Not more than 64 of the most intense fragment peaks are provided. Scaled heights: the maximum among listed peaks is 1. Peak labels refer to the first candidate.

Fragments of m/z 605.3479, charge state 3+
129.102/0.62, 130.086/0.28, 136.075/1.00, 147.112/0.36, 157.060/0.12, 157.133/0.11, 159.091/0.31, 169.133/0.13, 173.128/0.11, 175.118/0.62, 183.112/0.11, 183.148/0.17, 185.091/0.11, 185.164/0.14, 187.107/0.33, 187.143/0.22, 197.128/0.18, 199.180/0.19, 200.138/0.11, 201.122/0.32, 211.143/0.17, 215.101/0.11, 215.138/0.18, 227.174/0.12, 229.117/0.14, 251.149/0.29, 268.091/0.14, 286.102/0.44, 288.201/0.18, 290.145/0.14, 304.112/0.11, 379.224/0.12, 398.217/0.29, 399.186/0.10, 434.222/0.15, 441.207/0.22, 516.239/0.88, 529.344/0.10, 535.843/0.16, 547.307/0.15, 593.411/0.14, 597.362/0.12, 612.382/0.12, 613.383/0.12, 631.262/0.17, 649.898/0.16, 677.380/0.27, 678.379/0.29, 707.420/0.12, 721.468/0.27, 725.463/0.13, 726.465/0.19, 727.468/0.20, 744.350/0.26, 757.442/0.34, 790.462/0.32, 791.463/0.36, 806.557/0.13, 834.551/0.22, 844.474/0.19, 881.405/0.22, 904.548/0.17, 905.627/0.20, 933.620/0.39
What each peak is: 175.118 y1; 288.201 b5-18^2+; 290.145 y2; 441.207 y7^2+; 516.239 y4; 535.843 b9^2+; 593.411 b5; 631.262 y5; 649.898 b11^2+; 721.468 b6; 744.350 y6; 806.557 a7; 834.551 b7; 881.405 y7; 905.627 a8; 933.620 b8
Ranked matches: {"RPLILQLVHIDPEDR": "99%"}
Molecular formula: C81H136N24O23; Monoisotopic mass: 1813.0210 Da; Bond coverage: 9 of 14; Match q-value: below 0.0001; Protein match: Dynamin-1-like protein (DNM1L, A0A671VEB2); Organism: Sparus aurata; Observed mass: 1813.022 Da

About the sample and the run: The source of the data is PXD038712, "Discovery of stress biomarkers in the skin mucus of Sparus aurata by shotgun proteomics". Species of origin: Sparus aurata. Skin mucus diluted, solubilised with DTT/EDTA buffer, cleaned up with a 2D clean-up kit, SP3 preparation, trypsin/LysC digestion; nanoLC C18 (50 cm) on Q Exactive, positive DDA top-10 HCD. Recorded for this sample: material: skin mucus; treatment: hypoxia. Proteins were digested with trypsin. The measurements were made on Q Exactive.